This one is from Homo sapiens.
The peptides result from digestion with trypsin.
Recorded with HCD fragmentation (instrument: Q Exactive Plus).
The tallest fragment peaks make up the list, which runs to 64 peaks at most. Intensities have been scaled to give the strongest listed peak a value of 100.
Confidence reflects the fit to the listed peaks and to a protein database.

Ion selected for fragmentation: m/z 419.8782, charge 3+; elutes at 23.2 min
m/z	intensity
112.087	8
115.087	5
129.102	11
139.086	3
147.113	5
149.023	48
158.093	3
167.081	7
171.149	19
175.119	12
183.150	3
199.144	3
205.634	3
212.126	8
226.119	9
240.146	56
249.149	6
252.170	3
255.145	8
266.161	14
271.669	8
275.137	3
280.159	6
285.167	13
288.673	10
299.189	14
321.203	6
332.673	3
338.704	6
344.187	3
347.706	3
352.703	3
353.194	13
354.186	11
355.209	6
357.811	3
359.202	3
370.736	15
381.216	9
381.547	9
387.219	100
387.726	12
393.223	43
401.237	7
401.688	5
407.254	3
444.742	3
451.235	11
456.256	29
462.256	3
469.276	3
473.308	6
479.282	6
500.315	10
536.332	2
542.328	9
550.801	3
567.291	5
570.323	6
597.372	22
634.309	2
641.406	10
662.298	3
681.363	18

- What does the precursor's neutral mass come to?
  Computed: 1256.613 Da. Method: (m/z − 1.00728) × 3.

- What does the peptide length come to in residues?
  The peptide has 10 residues.

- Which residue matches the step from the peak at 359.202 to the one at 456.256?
  With a residue mass of 97.053, proline (P) matches the gap of 97.054.

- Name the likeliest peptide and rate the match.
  {"RRPS[Phospho]PQPSPR": 0.99}

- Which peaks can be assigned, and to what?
  * 112.087 = Imm-R-NH3
* 158.093 = y(1)-NH3
* 175.119 = y(1)
* 205.634 = b(3)++
* 240.146 = b(4)-H3PO4++
* 255.145 = y(2)-NH3
* 288.673 = b(5)-H3PO4++
* 332.673 = y(6)-NH3++
* 352.703 = b(6)-H3PO4++
* 359.202 = y(3)
* 387.219 = parent-H3PO4+++
* 401.688 = b(6)++
* 444.742 = b(8)-H3PO4++
* 456.256 = y(4)
* 479.282 = b(4)-H3PO4
* 567.291 = y(5)-NH3
* 681.363 = y(6)

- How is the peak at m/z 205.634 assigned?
  m/z 205.634 is labelled b(3)++, which refers to the first 3 residues (RRP), charge 2+.

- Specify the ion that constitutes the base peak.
  At m/z 387.219: parent-H3PO4+++, corresponding to the whole peptide after loss of phosphoric acid.

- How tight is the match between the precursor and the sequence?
  Theory gives m/z 419.8786; the error is then -0.9 ppm.

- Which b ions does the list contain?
  b3 and b6.